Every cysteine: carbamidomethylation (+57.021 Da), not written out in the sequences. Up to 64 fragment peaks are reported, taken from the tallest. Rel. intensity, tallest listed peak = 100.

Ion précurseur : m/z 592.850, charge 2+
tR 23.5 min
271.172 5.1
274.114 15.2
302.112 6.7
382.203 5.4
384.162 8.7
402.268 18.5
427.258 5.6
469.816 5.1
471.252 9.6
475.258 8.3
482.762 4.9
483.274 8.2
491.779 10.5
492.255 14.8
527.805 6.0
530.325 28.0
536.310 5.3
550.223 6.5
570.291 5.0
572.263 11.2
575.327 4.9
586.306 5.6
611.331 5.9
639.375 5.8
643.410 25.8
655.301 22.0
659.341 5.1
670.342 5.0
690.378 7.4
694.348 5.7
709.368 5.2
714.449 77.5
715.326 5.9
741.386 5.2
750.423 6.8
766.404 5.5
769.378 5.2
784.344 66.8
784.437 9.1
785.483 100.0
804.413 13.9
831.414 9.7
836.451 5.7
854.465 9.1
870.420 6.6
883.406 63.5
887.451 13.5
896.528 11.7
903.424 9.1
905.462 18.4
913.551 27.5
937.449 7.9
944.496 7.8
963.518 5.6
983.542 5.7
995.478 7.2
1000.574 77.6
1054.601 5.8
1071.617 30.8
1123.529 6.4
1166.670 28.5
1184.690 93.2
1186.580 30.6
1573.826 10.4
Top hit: IASQAALQALAK, 99%
Formula: C52H93N15O16
Calculated monoisotopic mass: 1183.6925 Da
Matched intensity: 52%
Cleavages seen: 9 of 11
Source protein: T-complex protein 1 subunit beta (PDIGIT_LOCUS14949, A0A9W4XRN8)
Position in protein: 129-140
Labelled peaks:
271.172 5.1 n/a
274.114 15.2 n/a
302.112 6.7 n/a
382.203 5.4 b4-H2O
384.162 8.7 n/a
402.268 18.5 y4
427.258 5.6 n/a
469.816 5.1 n/a
471.252 9.6 b5
475.258 8.3 n/a
482.762 4.9 n/a
483.274 8.2 n/a
491.779 10.5 y10-H2O++
492.255 14.8 n/a
527.805 6.0 y11-NH3++
530.325 28.0 y5
536.310 5.3 y11++
550.223 6.5 n/a
570.291 5.0 n/a
572.263 11.2 n/a
575.327 4.9 n/a
586.306 5.6 n/a
611.331 5.9 n/a
639.375 5.8 n/a
643.410 25.8 y6
655.301 22.0 n/a
659.341 5.1 n/a
670.342 5.0 n/a
690.378 7.4 n/a
694.348 5.7 n/a
709.368 5.2 n/a
714.449 77.5 y7
715.326 5.9 n/a
741.386 5.2 n/a
750.423 6.8 n/a
766.404 5.5 b8-NH3
769.378 5.2 n/a
784.344 66.8 n/a
784.437 9.1 n/a
785.483 100.0 y8
804.413 13.9 n/a
831.414 9.7 n/a
836.451 5.7 b9-H2O
854.465 9.1 b9
870.420 6.6 n/a
883.406 63.5 n/a
887.451 13.5 n/a
896.528 11.7 y9-NH3
903.424 9.1 n/a
905.462 18.4 n/a
913.551 27.5 y9
937.449 7.9 n/a
944.496 7.8 n/a
963.518 5.6 n/a
983.542 5.7 y10-NH3
995.478 7.2 n/a
1000.574 77.6 y10
1054.601 5.8 y11-NH3
1071.617 30.8 y11
1123.529 6.4 n/a
1166.670 28.5 n/a
1184.690 93.2 precursor
1186.580 30.6 n/a
1573.826 10.4 n/a

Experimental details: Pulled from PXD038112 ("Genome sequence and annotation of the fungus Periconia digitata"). The sample is from Periconia digitata. Sample details: strain: Y3 (CNCM I-4278); material: mycelium. The digest was prepared with trypsin. Instrument | timsTOF Pro.